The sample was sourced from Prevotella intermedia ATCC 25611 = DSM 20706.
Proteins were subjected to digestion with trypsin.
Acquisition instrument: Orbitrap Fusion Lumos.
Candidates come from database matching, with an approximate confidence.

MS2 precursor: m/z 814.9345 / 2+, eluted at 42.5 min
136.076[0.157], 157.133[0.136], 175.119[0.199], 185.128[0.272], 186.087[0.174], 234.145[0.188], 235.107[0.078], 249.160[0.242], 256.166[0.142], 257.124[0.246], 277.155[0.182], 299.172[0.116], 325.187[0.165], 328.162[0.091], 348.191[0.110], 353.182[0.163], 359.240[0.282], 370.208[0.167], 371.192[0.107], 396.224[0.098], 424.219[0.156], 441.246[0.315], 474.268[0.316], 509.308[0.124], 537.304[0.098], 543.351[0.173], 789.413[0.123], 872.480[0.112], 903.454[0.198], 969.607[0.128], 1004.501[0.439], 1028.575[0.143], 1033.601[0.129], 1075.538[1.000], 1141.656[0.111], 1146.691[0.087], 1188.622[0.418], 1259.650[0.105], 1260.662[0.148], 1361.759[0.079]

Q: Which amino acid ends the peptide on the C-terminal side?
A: Arginine, symbol R.

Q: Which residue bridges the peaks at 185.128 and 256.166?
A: Here the gap is 71.038, a match for alanine (A) with its residue mass of 71.037.

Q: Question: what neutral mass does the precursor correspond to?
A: First m/z − 1.00728, then × 2: 1627.854 Da.

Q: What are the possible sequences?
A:
1. ALANAIATNSIDDLAR (0.99)

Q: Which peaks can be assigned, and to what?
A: {"a2": 157.133, "y1": 175.119, "b2": 185.128, "int. AN": 186.087, "b3": 256.166, "int. ANA": 257.124, "int. LAN": 299.172, "b4-NH3": 353.182, "y3": 359.240, "b4": 370.208, "b5-NH3": 424.219, "b5": 441.246, "y4": 474.268, "b6-NH3": 537.304, "y7": 789.413, "y8": 903.454, "y9": 1004.501, "y10": 1075.538, "y11": 1188.622, "y12": 1259.650, "y12 13C": 1260.662}

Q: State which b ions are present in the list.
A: b2, b3, b4 and b5.

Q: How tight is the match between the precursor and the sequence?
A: That is an error of +0.9 ppm, since the calculated m/z is 814.9338.

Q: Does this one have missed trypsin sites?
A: There are none.

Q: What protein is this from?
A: Aminopeptidase (CTM59_12260, A0A0H5B800), residues 46 to 61; it is shared, with other genes numbering 6.